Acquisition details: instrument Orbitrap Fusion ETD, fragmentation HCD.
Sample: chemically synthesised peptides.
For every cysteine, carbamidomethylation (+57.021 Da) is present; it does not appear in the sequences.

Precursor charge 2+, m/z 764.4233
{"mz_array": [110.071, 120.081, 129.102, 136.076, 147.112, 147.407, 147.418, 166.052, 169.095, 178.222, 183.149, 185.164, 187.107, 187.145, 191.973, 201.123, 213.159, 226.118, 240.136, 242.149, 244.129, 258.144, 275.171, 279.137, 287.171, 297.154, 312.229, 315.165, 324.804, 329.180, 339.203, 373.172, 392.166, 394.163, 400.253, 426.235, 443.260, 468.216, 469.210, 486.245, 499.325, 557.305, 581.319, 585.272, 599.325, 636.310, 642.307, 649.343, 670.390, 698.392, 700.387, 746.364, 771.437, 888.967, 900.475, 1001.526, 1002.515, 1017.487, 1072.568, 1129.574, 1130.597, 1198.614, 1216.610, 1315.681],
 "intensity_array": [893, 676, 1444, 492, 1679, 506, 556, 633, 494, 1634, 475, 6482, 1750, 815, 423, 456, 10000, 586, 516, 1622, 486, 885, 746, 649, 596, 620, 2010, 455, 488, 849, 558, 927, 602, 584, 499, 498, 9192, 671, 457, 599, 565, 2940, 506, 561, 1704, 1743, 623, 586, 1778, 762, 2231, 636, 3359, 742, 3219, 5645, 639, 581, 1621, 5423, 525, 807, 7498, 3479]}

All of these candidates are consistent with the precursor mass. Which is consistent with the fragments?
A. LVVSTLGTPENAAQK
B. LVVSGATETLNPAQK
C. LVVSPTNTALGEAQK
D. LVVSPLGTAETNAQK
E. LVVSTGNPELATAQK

Option B: LVVSGATETLNPAQK. Matched b and y ions: 9 for A, 14 for B, 7 for C, 7 for D and 8 for E.

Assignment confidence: 99%
Assignments:
y1-H2O+	129.10
y1+	147.11
int(PA)	169.10
a2+	185.16
int(VS)	187.11
b2+	213.16
int(VSG-H2O)	226.12
int(VSG)	244.13
y2-NH3+	258.14
y2+	275.17
int(PAQ)	297.15
b3+	312.23
int(VSGA)	315.17
y3-NH3+	329.18
y4-NH3+	426.24
y4+	443.26
y5+	557.31
y13-H2O++	649.34
y6+	670.39
y7+	771.44
y8+	900.48
y9+	1001.53
y9+ M+1	1002.52
y10+	1072.57
y11+	1129.57
y12-H2O+	1198.61
y12+	1216.61
y13+	1315.68